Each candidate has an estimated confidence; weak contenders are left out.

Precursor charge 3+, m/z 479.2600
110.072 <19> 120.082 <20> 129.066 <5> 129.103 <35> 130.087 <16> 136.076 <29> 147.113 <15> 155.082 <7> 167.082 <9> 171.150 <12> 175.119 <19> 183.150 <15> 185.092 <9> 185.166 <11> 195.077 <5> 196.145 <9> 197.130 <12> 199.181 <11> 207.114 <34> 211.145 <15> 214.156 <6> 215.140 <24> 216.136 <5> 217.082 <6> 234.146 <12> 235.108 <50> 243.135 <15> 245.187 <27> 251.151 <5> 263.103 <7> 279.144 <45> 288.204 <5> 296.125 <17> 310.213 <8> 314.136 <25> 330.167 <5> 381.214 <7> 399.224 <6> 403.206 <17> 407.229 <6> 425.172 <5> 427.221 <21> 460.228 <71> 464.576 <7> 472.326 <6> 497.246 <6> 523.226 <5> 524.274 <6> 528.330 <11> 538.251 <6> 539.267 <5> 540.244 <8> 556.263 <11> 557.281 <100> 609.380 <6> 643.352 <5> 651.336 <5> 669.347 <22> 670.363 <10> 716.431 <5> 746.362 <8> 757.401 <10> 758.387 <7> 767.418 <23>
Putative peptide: IEPSELPLPGGGNR (prob. 0.99)
Elemental formula: C62H102N18O21 | Monoisotopic mass: 1434.7467 Da | Precursor error: +8.0 ppm | Matched intensity: 52% | Protein: Rho guanine nucleotide exchange factor 16 (ARHGEF16, Q5VV41) | Residues: 562-575 | Taxon: Homo sapiens | Neutral mass: 1434.758 Da | Order not fixed by the main ion series: I1-E2, P3-S4, G11-N13
Peak identities:
m/z 175.119: y1
m/z 403.206: y4
m/z 460.228: y5
m/z 557.281: y6
m/z 279.144: y6(2+)
m/z 670.363: y7
m/z 767.418: y8
m/z 243.135: b2
m/z 427.221: b4
m/z 556.263: b5
m/z 669.347: b6
m/z 538.251: b5-H2O
m/z 651.336: b6-H2O
m/z 215.140: a2
m/z 399.224: a4
m/z 155.082: internal-PG
m/z 167.082: internal-PS-H2O
m/z 183.150: internal-LP-CO
m/z 185.092: internal-PS
m/z 211.145: internal-LP
m/z 217.082: internal-SE
m/z 296.125: internal-EPS-H2O
m/z 314.136: internal-EPS
m/z 330.167: internal-SEL
m/z 524.274: internal-PSELP

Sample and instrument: Sample species: Homo sapiens. Digest: trypsin. The fragments were produced by HCD.